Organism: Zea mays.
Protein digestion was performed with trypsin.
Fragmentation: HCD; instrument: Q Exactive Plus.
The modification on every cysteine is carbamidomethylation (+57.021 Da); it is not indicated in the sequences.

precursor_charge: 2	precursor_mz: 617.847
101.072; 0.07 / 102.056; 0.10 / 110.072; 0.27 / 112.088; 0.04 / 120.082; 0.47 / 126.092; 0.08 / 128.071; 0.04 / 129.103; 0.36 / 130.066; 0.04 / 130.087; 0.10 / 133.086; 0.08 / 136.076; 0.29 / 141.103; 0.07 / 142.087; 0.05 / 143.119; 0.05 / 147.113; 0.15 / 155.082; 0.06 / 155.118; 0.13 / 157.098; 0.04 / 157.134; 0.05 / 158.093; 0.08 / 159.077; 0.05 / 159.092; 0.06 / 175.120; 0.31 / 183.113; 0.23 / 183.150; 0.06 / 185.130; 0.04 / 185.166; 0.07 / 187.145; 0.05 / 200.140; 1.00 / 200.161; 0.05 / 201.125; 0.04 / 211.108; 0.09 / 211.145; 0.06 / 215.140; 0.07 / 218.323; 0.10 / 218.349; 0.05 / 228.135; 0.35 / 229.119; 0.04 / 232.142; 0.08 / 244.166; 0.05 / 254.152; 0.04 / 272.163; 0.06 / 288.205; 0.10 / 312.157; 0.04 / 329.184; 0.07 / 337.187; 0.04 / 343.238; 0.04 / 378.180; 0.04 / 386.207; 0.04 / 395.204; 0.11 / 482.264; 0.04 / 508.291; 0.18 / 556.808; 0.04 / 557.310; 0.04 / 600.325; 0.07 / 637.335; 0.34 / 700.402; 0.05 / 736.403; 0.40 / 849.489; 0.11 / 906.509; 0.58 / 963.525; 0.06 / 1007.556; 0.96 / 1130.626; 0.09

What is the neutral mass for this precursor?
A neutral mass of 1233.679 Da follows from (m/z − 1.00728) × 2.

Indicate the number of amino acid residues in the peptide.
Peptide length = 11 residues.

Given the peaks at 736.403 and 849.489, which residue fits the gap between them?
Here the gap is 113.086, a match for leucine or isoleucine (L/I) with its residue mass of 113.084.

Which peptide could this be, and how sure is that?
NLTGLVELYGR (99%)

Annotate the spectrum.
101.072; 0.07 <?> / 102.056; 0.10 <imm. E> / 110.072; 0.27 <?> / 112.088; 0.04 <imm. R-NH3> / 120.082; 0.47 <?> / 126.092; 0.08 <?> / 128.071; 0.04 <?> / 129.103; 0.36 <?> / 130.066; 0.04 <?> / 130.087; 0.10 <?> / 133.086; 0.08 <?> / 136.076; 0.29 <imm. Y> / 141.103; 0.07 <?> / 142.087; 0.05 <?> / 143.119; 0.05 <?> / 147.113; 0.15 <?> / 155.082; 0.06 <?> / 155.118; 0.13 <?> / 157.098; 0.04 <?> / 157.134; 0.05 <?> / 158.093; 0.08 <y1-NH3+> / 159.077; 0.05 <int. TG> / 159.092; 0.06 <?> / 175.120; 0.31 <y1+> / 183.113; 0.23 <?> / 183.150; 0.06 <?> / 185.130; 0.04 <?> / 185.166; 0.07 <?> / 187.145; 0.05 <int. LT-CO> / 200.140; 1.00 <a2+> / 200.161; 0.05 <?> / 201.125; 0.04 <int. VE-CO> / 211.108; 0.09 <b2-NH3+> / 211.145; 0.06 <?> / 215.140; 0.07 <int. LT> / 218.323; 0.10 <?> / 218.349; 0.05 <?> / 228.135; 0.35 <b2+> / 229.119; 0.04 <int. VE> / 232.142; 0.08 <y2+> / 244.166; 0.05 <?> / 254.152; 0.04 <int. LTG-H2O> / 272.163; 0.06 <int. LTG> / 288.205; 0.10 <?> / 312.157; 0.04 <b3-NH3+> / 329.184; 0.07 <b3+> / 337.187; 0.04 <?> / 343.238; 0.04 <?> / 378.180; 0.04 <y3-NH3+> / 386.207; 0.04 <b4+> / 395.204; 0.11 <y3+> / 482.264; 0.04 <b5-NH3+> / 508.291; 0.18 <y4+> / 556.808; 0.04 <?> / 557.310; 0.04 <?> / 600.325; 0.07 <?> / 637.335; 0.34 <y5+> / 700.402; 0.05 <?> / 736.403; 0.40 <y6+> / 849.489; 0.11 <y7+> / 906.509; 0.58 <y8+> / 963.525; 0.06 <?> / 1007.556; 0.96 <y9+> / 1130.626; 0.09 <?>

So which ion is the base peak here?
At m/z 200.140: a2+, corresponding to the first 2 residues (NL), charge 1+, minus CO.

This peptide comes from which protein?
Sucrose synthase 2 (SUS1, P49036), residues 589 to 599; the same sequence is also encoded elsewhere (other genes: 3).

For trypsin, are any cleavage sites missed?
No site was missed.